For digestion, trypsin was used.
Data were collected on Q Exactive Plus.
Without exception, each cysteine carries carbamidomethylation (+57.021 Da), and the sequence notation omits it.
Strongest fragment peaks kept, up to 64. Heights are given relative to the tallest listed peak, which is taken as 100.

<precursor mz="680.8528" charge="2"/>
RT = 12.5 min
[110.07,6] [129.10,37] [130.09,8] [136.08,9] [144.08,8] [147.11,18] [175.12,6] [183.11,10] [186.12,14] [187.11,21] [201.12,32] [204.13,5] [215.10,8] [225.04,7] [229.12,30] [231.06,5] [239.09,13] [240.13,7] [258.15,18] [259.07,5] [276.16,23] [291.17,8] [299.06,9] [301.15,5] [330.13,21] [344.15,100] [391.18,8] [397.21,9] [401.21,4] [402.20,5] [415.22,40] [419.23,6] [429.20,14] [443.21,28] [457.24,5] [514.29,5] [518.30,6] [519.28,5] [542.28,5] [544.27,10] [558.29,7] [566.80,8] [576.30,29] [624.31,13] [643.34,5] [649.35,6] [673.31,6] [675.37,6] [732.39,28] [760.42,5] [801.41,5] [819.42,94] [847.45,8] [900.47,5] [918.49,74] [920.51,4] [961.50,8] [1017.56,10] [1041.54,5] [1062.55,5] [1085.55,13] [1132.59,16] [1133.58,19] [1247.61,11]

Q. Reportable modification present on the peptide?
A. No, none.

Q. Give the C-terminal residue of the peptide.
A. Lysine, written K.

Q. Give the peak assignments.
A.
- y1, 147.11
- y2, 276.16
- y3, 391.18
- y4, 519.28
- y5, 576.30
- y6, 675.37
- y7, 732.39
- y8, 819.42
- y9, 918.49
- y10, 1017.56
- y11, 1132.59
- y11^2, 566.80
- y12, 1247.61
- y12^2, 624.31
- b2, 229.12
- b3, 344.15
- b4, 443.21
- b5, 542.28
- b11, 1085.55
- y1-H2O, 129.10
- y1-NH3, 130.09
- y2-H2O, 258.15
- y5-H2O, 558.29
- y8-H2O, 801.41
- y8-H2O^2, 401.21
- y9-H2O, 900.47
- a2, 201.12
- a4, 415.22
- a5, 514.29
- int(GK), 186.12
- int(VS), 187.11
- int(DV), 215.10
- int(DD), 231.06
- int(GKD), 301.15
- int(DDV), 330.13
- int(DDVV), 429.20
- y11 M+1, 1133.58

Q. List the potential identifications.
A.
#1 IDDVVSGVGKDEK, probability 0.99

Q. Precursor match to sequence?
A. Using the theoretical m/z of 680.8514, one obtains an error of +2.1 ppm.

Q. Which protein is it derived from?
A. T-complex protein 1 subunit gamma (PF3D7_1229500, Q8I5C4), residues 521 to 533.